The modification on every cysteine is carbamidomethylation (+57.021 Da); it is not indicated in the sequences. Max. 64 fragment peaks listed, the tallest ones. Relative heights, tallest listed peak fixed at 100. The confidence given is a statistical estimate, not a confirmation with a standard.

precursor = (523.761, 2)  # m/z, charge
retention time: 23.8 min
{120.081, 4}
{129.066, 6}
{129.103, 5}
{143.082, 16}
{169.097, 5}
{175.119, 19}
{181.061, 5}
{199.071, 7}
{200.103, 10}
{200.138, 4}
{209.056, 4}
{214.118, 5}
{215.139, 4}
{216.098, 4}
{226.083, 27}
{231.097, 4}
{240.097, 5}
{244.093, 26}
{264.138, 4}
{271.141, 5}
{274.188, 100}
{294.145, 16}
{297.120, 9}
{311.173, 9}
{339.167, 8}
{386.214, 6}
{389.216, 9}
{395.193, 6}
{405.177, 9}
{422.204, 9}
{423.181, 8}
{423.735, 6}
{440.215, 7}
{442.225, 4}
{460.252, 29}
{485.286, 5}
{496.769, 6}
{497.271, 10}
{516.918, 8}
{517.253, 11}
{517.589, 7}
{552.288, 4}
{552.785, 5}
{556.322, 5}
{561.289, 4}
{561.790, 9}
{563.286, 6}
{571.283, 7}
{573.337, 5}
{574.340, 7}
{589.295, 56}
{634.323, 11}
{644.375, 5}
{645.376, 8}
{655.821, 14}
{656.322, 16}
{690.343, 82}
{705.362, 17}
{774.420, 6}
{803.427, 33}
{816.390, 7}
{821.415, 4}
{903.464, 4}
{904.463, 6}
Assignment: ENLTEADVR
P(correct): 99%
Also possible: none found
PTMs: none; Chemical formula: C42H71N13O18; Calculated monoisotopic mass: 1045.5040 Da; Neutral mass: 1045.507 Da; Residues whose order the peaks leave open: E1-N2
Annotated peaks: [(175.119, "y1"), (215.139, "int(LT)"), (216.098, "a2"), (226.083, "b2-H2O"), (231.097, "int(TE)"), (244.093, "b2"), (274.188, "y2"), (339.167, "b3-H2O"), (389.216, "y3"), (440.215, "b4-H2O"), (460.252, "y4"), (571.283, "y5-H2O"), (589.295, "y5"), (690.343, "y6"), (803.427, "y7")]

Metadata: The material is from Moorella thermoacetica ATCC 39073. Sample details: strain: ATCC 39073. Enzyme: trypsin. MS/MS on Orbitrap Fusion Lumos, fragmentation by HCD.